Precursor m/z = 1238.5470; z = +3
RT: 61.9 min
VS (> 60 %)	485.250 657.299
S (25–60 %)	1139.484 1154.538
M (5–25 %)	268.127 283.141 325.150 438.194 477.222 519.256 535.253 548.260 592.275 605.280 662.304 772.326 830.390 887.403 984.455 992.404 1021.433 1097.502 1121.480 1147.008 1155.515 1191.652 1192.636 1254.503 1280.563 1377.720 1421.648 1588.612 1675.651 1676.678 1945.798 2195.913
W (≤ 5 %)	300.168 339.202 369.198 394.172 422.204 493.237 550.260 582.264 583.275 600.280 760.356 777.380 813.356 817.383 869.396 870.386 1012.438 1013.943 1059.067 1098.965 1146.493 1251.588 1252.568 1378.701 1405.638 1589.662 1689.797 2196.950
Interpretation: GPQGHQGPAGPP(+15.99)GPP(+15.99)GPPGPP(+15.99)GVSGGGYDFGYDGDFYR (prob. 65%)
Neutral mass: 3712.619 Da
Labelled peaks: 268.127 = internal-GPP(+15.99), 283.141 = b3, 325.150 = internal-GPP(+15.99)G, 422.204 = internal-P(+15.99)GPPG, 477.222 = b5, 485.250 = y3, 493.237 = internal-PAGPP(+15.99)G, 519.256 = internal-PP(+15.99)GPPG, 535.253 = internal-PP(+15.99)GPP(+15.99)G, 548.260 = internal-PQGHQ, 582.264 = y4-18, 600.280 = y4, 605.280 = b6, 657.299 = y5, 662.304 = b7, 772.326 = y6, 813.356 = b9-17, 830.390 = b9, 869.396 = b10-18, 870.386 = b10-17, 887.403 = b10, 984.455 = b11, 992.404 = y8, 1012.438 = y19-18^2, 1021.433 = y19^2, 1097.502 = b12, 1121.480 = y9-18, 1139.484 = y9, 1147.008 = y22^2, 1154.538 = b13, 1251.588 = b14, 1254.503 = y10, 1280.563 = y25^2, 1421.648 = b16, 1588.612 = y14, 1675.651 = y15, 2195.913 = y21

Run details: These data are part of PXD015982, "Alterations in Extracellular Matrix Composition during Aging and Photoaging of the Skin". The sample originates from Homo sapiens. Conditions of this sample: material: skin, forearm (sun-exposed); extract: insoluble ECM fraction (CNBr digest). The enzyme used for digestion was trypsin. The mass spectrometer used for acquisition was LTQ Orbitrap Velos.